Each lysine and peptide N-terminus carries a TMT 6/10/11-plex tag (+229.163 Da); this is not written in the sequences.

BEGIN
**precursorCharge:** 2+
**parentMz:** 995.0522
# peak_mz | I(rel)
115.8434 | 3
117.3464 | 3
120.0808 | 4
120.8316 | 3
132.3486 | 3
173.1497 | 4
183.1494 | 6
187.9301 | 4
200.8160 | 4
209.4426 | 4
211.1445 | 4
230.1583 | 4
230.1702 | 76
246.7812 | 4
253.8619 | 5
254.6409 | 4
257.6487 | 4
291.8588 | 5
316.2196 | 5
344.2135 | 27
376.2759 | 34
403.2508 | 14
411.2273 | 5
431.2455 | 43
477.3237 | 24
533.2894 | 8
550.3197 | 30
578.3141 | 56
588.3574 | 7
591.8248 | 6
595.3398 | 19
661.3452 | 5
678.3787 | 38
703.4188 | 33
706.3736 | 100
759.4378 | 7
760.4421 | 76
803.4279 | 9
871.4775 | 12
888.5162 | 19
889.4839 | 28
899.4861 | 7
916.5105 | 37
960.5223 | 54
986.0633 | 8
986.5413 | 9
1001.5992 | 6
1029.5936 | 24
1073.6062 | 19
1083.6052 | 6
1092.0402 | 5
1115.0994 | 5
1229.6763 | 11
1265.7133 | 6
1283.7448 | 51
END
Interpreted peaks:
* 706.37 = b4
* 760.44 = y5
* 230.17 = whole tag
* 578.31 = b3
* 960.52 = y7
* 1283.74 = y10
* 431.25 = b2
* 678.38 = a4
* 916.51 = b6
* 376.28 = y1
* 703.42 = y4
* 550.32 = a3
* 889.48 = y6
* 344.21 = b1
* 1029.59 = b7
* 477.32 = y2
* 1073.61 = y8
* 888.52 = a6
* 403.25 = a2
* 871.48 = y6-H2O
* 1229.68 = b9
* 803.43 = b5
* 986.54 = precursor-NH3²⁺
* 899.49 = b6-NH3
* 588.36 = y3-H2O
* 1083.61 = b8-NH3
* 183.15 = int. PL-CO
* 1001.60 = a7
* 316.22 = a1
* 211.14 = int. PL
* 120.08 = Imm-F
Call: NSFQPLIAEGPETK
Est. probability: 99%
PTMs: only the fixed ones
Chemical formula: C84[13C]8H147N19[15N]2O27
Calculated monoisotopic mass: 1988.0984 Da
Intensity explained: 87%
Backbone bonds with an ion: 12 of 13
Precursor neutral mass: 1988.090 Da
Residues the ladder does not order: P11-E12

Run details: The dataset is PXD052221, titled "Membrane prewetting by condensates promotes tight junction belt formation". This one is from Canis lupus familiaris. Cleaved with trypsin. Data acquired on Orbitrap Fusion Lumos.